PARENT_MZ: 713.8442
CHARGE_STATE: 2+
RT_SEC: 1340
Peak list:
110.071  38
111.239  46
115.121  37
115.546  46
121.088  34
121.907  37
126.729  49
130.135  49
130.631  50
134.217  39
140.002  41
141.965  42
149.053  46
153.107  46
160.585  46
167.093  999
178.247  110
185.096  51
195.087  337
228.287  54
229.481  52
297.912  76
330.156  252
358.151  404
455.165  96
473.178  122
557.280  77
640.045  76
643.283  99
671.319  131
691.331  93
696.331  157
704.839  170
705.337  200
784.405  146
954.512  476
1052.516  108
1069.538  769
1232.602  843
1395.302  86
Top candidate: H[Carbamidomethyl]YDGLLNSGHTR
Probability: 85%
Molecular formula: C60H91N21O20; Theoretical neutral mass: 1425.6749 Da; Mass error: -0.8 ppm; Cleavages seen: 6 of 11; From protein: Protein translocase subunit SecY (secY, A0A0H5B617); Protein positions: 427-438; Neutral mass: 1425.674 Da
Ion assignments:
a(1) 167.093
y(11) 1232.602
y(10) 1069.538
y(9) 954.512
b(2) 358.151
int(GH) 195.087
a(2) 330.156
p-NH3++ 705.337
p-H2O++ 704.839
y(7) 784.405
y(6) 671.319
b(3) 473.178
y(10)-NH3 1052.516
b(5) 643.283
b(3)-H2O 455.165
y(5) 557.280
imm. H 110.071

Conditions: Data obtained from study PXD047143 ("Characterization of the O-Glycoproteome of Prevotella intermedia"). Organism: Prevotella intermedia ATCC 25611 = DSM 20706. Recorded for this sample: strain: ATCC 25611. Enzyme: trypsin. MS used: Orbitrap Fusion Lumos.